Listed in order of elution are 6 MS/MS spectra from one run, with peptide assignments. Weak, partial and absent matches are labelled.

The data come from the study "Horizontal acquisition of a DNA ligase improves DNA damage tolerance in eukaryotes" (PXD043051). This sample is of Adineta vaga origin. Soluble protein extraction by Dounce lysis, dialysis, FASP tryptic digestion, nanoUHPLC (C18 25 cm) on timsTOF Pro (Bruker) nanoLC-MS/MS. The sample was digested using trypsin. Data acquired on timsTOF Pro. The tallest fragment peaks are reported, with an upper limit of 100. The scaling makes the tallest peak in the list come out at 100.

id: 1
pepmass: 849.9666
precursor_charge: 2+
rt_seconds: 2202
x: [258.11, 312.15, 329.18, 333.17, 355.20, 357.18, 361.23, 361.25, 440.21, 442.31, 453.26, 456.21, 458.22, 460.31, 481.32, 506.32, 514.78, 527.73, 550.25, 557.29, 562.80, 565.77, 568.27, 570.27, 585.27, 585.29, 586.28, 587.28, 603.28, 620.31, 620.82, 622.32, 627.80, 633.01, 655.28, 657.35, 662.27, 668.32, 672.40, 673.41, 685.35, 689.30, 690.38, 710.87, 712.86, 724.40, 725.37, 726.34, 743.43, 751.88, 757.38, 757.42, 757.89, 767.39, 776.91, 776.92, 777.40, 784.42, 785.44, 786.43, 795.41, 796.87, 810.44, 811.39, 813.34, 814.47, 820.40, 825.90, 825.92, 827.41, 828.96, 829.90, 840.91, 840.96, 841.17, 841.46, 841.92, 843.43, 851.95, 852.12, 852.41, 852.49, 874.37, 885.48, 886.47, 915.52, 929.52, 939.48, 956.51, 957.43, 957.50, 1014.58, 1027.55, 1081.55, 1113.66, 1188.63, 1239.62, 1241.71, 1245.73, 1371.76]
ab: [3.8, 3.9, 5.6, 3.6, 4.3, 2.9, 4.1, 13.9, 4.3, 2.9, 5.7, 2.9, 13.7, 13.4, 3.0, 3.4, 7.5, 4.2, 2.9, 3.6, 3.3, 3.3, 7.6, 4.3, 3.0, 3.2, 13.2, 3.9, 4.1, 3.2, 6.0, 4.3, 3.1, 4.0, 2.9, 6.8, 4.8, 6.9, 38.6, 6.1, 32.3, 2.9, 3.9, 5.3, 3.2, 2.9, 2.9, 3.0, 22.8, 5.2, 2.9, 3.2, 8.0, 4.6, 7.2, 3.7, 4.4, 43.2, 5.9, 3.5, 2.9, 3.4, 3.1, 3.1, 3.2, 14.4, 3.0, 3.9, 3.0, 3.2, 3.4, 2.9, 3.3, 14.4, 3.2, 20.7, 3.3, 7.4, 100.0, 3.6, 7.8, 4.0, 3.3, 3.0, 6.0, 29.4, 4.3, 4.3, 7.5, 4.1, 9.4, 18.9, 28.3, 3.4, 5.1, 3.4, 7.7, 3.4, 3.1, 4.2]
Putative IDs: no peptide assigned

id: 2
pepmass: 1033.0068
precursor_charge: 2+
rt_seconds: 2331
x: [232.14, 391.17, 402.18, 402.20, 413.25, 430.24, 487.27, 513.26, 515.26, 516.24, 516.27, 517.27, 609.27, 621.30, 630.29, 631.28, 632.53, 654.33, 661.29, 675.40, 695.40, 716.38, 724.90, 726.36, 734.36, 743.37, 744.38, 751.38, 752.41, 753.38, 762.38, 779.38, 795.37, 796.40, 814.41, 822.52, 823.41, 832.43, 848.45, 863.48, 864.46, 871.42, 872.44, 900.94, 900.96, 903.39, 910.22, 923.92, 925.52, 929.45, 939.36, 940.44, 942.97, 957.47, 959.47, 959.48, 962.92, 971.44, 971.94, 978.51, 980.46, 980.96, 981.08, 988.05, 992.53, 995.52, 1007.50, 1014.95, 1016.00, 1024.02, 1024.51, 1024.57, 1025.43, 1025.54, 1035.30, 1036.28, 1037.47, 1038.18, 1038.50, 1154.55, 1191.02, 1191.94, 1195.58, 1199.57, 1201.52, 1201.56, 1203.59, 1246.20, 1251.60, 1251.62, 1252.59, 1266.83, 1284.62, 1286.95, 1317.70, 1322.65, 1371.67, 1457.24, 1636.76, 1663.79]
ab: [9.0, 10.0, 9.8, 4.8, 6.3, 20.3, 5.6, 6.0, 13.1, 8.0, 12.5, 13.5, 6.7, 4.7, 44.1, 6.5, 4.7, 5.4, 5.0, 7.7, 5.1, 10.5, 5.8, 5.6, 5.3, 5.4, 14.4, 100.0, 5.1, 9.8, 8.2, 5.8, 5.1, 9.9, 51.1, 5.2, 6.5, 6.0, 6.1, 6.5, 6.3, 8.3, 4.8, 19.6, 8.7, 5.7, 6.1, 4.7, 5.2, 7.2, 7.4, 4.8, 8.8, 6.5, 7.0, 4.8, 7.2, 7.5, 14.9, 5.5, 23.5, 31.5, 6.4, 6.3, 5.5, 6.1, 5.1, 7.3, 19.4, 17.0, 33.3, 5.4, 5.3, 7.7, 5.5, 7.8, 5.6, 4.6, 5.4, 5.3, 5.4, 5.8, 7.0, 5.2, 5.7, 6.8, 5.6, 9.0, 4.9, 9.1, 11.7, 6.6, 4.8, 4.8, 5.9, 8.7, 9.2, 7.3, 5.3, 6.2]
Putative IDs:
* YTHLDIAGSGGELPHSPTGR (confidence 99%)
Assigned peaks:
| m/z | ion |
|---|---|
| 232.14 | y2 |
| 402.18 | b3 |
| 430.24 | y4 |
| 487.27 | a4 |
| 515.26 | b4 |
| 517.27 | y5 |
| 630.29 | b5 |
| 654.33 | y6 |
| 734.36 | y7-NH3 |
| 743.37 | b6 |
| 751.38 | y7 |
| 796.40 | b7-H2O |
| 814.41 | b7 |
| 823.41 | y17-H2O++ |
| 832.43 | y17++ |
| 864.46 | y8 |
| 871.42 | b8 |
| 900.96 | y18++ |
| 940.44 | b9-H2O |
| 942.97 | y19-NH3++ |
| 1024.02 | precursor-H2O++ |
| 1024.51 | precursor-NH3++ |
| 1201.56 | b12 |
| 1251.60 | y13 |
| 1322.65 | y14 |

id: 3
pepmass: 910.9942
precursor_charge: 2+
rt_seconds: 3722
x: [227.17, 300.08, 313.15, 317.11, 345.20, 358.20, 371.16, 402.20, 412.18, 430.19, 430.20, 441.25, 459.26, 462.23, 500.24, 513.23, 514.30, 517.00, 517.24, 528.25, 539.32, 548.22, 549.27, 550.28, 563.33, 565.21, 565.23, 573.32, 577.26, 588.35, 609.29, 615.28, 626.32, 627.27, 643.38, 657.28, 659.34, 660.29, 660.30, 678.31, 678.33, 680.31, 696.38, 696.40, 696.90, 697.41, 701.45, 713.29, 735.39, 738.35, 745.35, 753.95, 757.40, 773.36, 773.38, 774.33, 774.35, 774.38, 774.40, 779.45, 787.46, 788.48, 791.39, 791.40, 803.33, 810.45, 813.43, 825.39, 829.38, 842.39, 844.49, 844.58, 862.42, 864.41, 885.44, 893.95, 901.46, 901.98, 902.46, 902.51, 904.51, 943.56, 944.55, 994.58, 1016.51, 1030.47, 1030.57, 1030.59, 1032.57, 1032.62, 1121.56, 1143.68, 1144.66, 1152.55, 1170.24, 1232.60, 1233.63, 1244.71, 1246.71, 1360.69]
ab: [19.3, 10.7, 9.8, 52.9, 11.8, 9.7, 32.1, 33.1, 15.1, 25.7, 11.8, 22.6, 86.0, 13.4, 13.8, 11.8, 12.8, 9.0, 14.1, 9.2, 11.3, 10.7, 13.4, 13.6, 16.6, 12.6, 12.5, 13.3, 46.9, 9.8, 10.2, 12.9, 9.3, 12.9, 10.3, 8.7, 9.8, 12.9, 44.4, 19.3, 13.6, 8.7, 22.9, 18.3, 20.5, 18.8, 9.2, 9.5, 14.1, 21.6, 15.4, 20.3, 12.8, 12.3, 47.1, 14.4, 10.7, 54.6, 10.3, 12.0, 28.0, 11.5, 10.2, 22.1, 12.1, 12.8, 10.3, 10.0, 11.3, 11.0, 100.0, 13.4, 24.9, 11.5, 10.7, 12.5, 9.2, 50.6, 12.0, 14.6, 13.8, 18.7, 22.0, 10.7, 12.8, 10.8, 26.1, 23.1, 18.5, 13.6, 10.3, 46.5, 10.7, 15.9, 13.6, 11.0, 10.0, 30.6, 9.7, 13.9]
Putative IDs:
* SNDIFTISVGSLKP(ox)QAK (confidence 70%)
Assigned peaks:
| m/z | ion |
|---|---|
| 300.08 | b3-NH3 |
| 317.11 | b3 |
| 402.20 | a4 |
| 412.18 | b4-H2O |
| 430.20 | b4 |
| 441.25 | y4-H2O |
| 459.26 | y4 |
| 549.27 | a5 |
| 563.33 | y11-H2O++ |
| 577.26 | b5 |
| 660.30 | b6-H2O |
| 678.31 | b6 |
| 696.40 | y13++ |
| 696.90 | y13++ isotope |
| 773.38 | b7-H2O |
| 774.35 | b7-NH3 |
| 787.46 | y7 |
| 791.39 | b7 |
| 810.45 | y15++ |
| 844.49 | y8 |
| 901.98 | precursor-H2O++ |
| 902.46 | precursor-NH3++ |
| 943.56 | y9 |
| 1016.51 | b10-H2O |
| 1030.59 | y10 |
| 1121.56 | b11 |
| 1143.68 | y11 |
| 1244.71 | y12 |

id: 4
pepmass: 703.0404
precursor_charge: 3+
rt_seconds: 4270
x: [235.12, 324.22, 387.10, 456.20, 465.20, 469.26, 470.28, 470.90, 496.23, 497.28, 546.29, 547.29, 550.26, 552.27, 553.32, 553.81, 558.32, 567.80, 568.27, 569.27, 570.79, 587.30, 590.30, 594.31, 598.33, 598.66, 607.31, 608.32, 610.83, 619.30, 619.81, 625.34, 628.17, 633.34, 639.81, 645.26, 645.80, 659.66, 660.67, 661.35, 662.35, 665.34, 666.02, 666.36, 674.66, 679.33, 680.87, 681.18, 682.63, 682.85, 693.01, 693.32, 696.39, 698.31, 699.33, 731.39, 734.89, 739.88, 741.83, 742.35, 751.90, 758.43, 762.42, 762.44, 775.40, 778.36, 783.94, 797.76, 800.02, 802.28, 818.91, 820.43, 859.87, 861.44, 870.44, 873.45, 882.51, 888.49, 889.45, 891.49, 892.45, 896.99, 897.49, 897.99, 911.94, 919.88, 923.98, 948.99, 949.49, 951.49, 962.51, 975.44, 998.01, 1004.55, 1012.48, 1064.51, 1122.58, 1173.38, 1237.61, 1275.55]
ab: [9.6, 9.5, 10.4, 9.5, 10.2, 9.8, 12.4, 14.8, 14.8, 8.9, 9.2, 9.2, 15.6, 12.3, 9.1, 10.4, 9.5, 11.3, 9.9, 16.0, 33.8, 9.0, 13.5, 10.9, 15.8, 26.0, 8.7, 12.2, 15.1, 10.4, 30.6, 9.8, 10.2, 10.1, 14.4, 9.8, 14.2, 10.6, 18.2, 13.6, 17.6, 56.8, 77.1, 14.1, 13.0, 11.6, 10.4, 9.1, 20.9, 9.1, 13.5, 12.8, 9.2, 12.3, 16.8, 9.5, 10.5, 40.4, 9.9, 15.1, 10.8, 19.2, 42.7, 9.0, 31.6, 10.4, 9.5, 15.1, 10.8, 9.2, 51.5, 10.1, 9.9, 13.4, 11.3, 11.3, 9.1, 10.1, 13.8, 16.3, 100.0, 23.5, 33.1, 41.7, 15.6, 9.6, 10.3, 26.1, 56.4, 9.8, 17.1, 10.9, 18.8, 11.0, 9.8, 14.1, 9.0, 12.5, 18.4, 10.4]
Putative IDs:
* IPIFSAAGLPHNDIAAQICR (confidence 99%)
Assigned peaks:
| m/z | ion |
|---|---|
| 324.22 | b3 |
| 558.32 | b5 |
| 570.79 | y10++ |
| 590.30 | y5 |
| 619.30 | y11++ |
| 661.35 | y6 |
| 665.34 | y19+++ |
| 739.88 | y14++ |
| 775.40 | y15++ |
| 818.91 | y16++ |
| 889.45 | y8 |
| 892.45 | y17++ |
| 948.99 | y18++ |
| 949.49 | y18++ isotope |
| 1237.61 | y11 |

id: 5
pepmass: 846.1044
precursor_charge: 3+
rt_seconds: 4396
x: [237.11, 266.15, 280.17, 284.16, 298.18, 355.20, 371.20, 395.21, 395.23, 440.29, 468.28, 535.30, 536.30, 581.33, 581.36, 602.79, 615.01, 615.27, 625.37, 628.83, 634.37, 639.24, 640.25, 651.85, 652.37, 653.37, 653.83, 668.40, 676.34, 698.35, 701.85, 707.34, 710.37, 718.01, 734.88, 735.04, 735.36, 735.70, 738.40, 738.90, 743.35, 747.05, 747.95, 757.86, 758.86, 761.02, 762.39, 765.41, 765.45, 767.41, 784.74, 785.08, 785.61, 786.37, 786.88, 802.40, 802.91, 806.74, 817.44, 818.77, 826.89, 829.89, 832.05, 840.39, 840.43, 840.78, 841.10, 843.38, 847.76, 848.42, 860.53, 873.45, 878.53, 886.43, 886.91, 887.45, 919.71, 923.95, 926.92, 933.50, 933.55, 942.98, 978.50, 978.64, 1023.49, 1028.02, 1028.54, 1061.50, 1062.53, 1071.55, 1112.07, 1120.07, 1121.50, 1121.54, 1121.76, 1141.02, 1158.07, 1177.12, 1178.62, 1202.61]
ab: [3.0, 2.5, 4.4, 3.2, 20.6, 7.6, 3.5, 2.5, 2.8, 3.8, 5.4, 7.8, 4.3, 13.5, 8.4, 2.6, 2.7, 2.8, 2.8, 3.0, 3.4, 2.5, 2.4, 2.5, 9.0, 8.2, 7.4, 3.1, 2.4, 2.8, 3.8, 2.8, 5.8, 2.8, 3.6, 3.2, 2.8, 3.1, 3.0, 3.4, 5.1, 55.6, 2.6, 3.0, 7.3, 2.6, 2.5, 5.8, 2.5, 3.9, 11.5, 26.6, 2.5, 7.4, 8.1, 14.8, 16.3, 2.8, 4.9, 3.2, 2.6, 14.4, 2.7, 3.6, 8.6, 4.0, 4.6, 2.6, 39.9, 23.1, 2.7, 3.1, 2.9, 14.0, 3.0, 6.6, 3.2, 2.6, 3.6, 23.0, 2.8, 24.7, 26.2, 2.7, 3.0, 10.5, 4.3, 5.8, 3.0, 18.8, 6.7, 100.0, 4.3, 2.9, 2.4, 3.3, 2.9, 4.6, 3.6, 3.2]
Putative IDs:
* AP(ox)LPSVAIISGNGSGHEPAMVGFVGR (confidence 70%)
Assigned peaks:
| m/z | ion |
|---|---|
| 266.15 | int(PSV-H2O) |
| 280.17 | b3-H2O |
| 284.16 | int(PSV) |
| 298.18 | b3 |
| 355.20 | int(PSVA) |
| 395.23 | b4 |
| 468.28 | int(PSVAI) |
| 535.30 | y5 |
| 581.33 | b6 |
| 581.36 | int(PSVAII) |
| 628.83 | y12++ |
| 634.37 | y6 |
| 652.37 | b7 |
| 747.05 | y23+++ |
| 757.86 | y15++ |
| 765.41 | y7 |
| 765.45 | b8 |
| 784.74 | y24+++ |
| 785.08 | y24+++ isotope |
| 786.37 | y16++ |
| 786.88 | y16++ isotope |
| 802.40 | b17++ |
| 802.91 | b17++ isotope |
| 829.89 | y17++ |
| 840.43 | precursor-NH3+++ |
| 860.53 | b9-H2O |
| 878.53 | b9 |
| 886.43 | y18++ |
| 933.50 | y9 |
| 942.98 | y19++ |
| 978.50 | y20++ |
| 1028.02 | y21++ |
| 1062.53 | y10 |
| 1071.55 | y22++ |
| 1120.07 | y23++ |

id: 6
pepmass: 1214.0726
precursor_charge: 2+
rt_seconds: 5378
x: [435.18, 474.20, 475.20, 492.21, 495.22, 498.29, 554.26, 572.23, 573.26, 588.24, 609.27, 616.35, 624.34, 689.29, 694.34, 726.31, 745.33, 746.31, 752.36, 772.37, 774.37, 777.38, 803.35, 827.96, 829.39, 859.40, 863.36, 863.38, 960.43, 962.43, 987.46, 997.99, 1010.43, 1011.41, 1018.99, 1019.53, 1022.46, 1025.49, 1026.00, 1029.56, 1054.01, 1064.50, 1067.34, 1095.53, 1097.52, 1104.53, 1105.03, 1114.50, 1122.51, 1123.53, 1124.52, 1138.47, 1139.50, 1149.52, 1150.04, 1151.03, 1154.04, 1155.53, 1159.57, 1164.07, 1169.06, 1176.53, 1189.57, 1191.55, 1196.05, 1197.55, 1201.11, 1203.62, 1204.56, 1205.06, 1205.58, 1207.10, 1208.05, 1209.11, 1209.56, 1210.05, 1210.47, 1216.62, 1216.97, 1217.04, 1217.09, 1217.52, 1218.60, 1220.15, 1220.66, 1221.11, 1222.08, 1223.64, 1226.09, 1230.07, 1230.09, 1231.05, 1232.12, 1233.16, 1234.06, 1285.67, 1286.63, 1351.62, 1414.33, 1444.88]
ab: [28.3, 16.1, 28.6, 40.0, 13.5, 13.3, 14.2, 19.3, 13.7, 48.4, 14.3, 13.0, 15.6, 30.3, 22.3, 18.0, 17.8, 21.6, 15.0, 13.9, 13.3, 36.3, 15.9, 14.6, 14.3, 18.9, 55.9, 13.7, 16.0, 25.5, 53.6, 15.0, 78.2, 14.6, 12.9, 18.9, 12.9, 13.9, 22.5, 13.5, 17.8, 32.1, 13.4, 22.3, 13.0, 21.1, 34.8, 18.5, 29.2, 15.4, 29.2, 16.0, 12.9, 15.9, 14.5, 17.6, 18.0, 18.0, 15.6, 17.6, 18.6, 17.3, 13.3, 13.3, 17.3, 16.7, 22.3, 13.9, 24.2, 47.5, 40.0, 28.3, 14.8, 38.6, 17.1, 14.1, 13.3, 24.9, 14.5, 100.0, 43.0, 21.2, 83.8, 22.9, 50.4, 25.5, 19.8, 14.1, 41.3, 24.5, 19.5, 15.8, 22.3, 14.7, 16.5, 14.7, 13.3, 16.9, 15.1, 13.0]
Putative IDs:
* LADQC(cam)TGLQGFLIFHSFGGGTGSG (confidence 99%)
Assigned peaks:
| m/z | ion |
|---|---|
| 435.18 | y6 |
| 474.20 | y7-H2O |
| 492.21 | y7 |
| 588.24 | b5 |
| 689.29 | b6 |
| 726.31 | y9 |
| 746.31 | b7 |
| 859.40 | b8 |
| 863.36 | y10 |
| 987.46 | b9 |
| 1010.43 | y11 |
| 1025.49 | b19++ |
| 1026.00 | b19++ isotope |
| 1054.01 | b20++ |
| 1064.50 | y21++ |
| 1095.53 | b21-H2O++ |
| 1104.53 | b21++ |
| 1105.03 | b21++ isotope |
| 1123.53 | y12 |
| 1124.52 | b22-NH3++ |
| 1191.55 | b11 |
| 1205.06 | precursor-H2O++ |
| 1218.60 | y13-H2O |
| 1286.63 | b12-H2O |